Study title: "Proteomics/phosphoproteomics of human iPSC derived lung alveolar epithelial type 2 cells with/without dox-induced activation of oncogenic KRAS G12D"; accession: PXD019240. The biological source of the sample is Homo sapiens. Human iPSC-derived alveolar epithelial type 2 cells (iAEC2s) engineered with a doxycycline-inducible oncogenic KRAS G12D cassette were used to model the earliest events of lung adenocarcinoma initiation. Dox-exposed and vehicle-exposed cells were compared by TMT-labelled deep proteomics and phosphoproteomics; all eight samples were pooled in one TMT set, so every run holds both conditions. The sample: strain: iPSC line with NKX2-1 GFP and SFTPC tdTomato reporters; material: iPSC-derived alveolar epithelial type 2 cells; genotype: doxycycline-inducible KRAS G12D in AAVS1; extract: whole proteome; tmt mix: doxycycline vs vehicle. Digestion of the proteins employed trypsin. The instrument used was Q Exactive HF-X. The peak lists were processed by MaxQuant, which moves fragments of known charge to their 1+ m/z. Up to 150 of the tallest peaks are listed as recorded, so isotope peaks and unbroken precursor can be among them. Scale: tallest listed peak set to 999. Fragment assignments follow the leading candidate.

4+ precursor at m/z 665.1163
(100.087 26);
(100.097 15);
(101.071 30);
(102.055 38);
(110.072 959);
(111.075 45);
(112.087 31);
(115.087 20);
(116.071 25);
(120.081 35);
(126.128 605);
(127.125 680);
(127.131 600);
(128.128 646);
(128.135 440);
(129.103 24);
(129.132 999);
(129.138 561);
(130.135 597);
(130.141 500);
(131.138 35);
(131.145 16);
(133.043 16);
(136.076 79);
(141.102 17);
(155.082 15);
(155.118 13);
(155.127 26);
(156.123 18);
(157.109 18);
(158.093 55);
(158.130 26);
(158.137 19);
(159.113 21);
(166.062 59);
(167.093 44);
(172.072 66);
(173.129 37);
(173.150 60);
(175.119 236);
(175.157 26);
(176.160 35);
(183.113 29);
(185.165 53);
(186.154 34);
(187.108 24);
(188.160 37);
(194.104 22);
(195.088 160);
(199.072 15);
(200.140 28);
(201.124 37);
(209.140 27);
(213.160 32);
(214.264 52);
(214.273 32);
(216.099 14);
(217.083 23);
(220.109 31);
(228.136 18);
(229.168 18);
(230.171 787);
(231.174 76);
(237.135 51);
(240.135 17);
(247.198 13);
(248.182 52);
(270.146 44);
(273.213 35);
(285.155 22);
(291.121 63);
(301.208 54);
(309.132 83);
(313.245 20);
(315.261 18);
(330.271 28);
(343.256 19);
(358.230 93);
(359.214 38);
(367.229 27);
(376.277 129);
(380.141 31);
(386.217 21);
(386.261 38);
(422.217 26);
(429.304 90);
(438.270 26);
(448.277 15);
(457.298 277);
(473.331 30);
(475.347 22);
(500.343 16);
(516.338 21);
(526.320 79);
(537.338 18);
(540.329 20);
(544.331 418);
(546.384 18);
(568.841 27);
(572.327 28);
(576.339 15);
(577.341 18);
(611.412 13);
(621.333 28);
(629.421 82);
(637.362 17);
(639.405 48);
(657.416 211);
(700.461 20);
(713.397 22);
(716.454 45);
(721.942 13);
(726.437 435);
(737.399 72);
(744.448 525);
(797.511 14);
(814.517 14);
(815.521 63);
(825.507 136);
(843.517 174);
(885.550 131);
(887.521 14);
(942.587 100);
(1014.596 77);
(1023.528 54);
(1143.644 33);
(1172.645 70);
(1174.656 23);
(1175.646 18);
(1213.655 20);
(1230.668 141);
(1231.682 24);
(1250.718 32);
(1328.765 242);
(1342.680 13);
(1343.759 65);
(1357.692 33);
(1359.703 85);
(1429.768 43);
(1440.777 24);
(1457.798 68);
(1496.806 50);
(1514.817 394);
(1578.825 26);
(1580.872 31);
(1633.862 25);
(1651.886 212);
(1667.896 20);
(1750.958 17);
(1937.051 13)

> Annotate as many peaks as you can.
175.119 is y1, 1578.825 is y12, 301.208 is b1, 358.230 is b2, 457.298 is b3, 544.331 is b4, 657.416 is b5, 744.448 is b6, 843.517 is b7, 942.587 is b8, 540.329 is b9++, 568.841 is b10++, 1250.718 is b11, 157.109 is y1-H2O, 158.093 is y1-NH3, 386.217 is y3-CH4SO, 814.517 is y5-CH4SO, 885.550 is y6-CH4SO, 1014.596 is y7-CH4SO, 1230.668 is y9-CH4SO, 1343.759 is y10-CH4SO, 1457.798 is y11-CH4SO, 1514.817 is y12-CH4SO, 1651.886 is y13-CH4SO, 1750.958 is y14-CH4SO, 1937.051 is y16-CH4SO, 526.320 is b4-H2O, 639.405 is b5-H2O, 726.437 is b6-H2O, 825.507 is b7-H2O, 273.213 is a1, 429.304 is a3, 516.338 is a4, 629.421 is a5, 716.454 is a6, 815.521 is a7, 159.113 is int VS-CO, 167.093 is int HG-CO, 172.072 is int GN, 173.129 is int SI-CO, 183.113 is int SI-H2O, 187.108 is int VS, 195.088 is int HG, 199.072 is int SE-H2O, 200.140 is int NL-CO, 201.124 is int SI, 209.140 is int VH-CO, 217.083 is int SE, 228.136 is int NL, 237.135 is int VH, 285.155 is int GNL, 309.132 is int HGN, 422.217 is int HGNL, 500.343 is int AAK(+229.16), 101.071 is immonium Q, 102.055 is immonium E, 110.072 is immonium H, 112.087 is immonium R-NH3, 230.171 is intact tag, 126.128 is reporter ion, 127.125 is reporter ion, 127.131 is reporter ion, 128.128 is reporter ion, 128.135 is reporter ion, 129.132 is reporter ion, 129.138 is reporter ion, 130.135 is reporter ion, 130.141 is reporter ion, 131.138 is reporter ion, 131.145 is reporter ion, 111.075 is immonium H iso1, 231.174 is intact tag iso1, 1231.682 is y9-CH4SO iso1

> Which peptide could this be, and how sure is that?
{"(+229.16)-AGVSISVVHGNLSEEAAK(+229.16)QM(+15.99)R": 0.99}

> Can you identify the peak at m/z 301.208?
What appears at m/z 301.208 is b1, namely the first residue (A), charge 1+.

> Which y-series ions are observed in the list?
y1 and y12.

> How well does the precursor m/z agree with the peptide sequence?
Theoretical m/z = 665.1166, thus error = -0.4 ppm.

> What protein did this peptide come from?
Oxygen-dependent coproporphyrinogen-III oxidase, mitochondrial (CPOX, P36551), residues 203 to 223.